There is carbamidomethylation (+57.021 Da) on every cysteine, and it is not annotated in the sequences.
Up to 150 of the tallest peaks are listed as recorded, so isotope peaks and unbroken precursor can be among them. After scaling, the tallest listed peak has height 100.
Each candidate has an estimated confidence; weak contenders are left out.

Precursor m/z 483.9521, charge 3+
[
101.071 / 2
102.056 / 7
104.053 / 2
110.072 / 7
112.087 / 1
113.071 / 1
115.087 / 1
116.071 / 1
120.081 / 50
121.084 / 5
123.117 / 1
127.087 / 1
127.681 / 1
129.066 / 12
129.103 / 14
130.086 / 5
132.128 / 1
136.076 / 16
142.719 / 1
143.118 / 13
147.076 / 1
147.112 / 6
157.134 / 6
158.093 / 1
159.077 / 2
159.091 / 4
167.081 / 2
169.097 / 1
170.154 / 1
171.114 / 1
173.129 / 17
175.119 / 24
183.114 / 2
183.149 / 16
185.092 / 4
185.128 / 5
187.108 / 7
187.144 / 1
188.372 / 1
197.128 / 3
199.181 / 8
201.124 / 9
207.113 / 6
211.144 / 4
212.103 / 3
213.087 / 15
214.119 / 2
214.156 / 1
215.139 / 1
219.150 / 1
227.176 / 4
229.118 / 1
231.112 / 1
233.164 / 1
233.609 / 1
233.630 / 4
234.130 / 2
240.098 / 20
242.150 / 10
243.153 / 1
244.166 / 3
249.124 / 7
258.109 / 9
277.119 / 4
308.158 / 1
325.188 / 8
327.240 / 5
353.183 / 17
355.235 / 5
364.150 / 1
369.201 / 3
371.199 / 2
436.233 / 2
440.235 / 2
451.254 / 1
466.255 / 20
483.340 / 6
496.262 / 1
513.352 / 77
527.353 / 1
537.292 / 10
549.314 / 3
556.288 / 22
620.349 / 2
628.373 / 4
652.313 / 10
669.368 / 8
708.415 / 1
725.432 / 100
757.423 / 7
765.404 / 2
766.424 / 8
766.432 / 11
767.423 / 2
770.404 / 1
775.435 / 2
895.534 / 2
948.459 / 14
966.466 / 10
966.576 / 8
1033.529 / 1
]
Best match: EQLLAGIPDPIKR
Conf.: high
PTMs: none | Molecular formula: C65H112N18O19 | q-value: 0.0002 | From protein: Bifunctional dihydrofolate reductase-thymidylate synthase (Q27783) | Residues: 112-124 | Protein's organism: Trypanosoma brucei
Annotated peaks: {"175.119": "y1", "513.352": "y4", "628.373": "y5", "895.534": "y8", "966.576": "y9", "258.109": "b2", "371.199": "b3", "725.432": "b7", "158.093": "y1-NH3", "708.415": "y6-NH3", "240.098": "b2-H2O", "353.183": "b3-H2O", "102.056": "a1", "242.150": "internal-LAG", "355.235": "internal-QLL", "101.071": "imm Q", "112.087": "imm R-NH3", "243.153": "internal-LAG isotope"}

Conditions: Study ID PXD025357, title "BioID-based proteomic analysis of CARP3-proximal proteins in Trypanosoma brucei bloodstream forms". The sample was obtained from Trypanosoma brucei. Proteins were subjected to digestion with trypsin. For these measurements the instrument was Q Exactive. Multiply charged fragments may be listed at their singly charged m/z, since the data were charge-deconvoluted.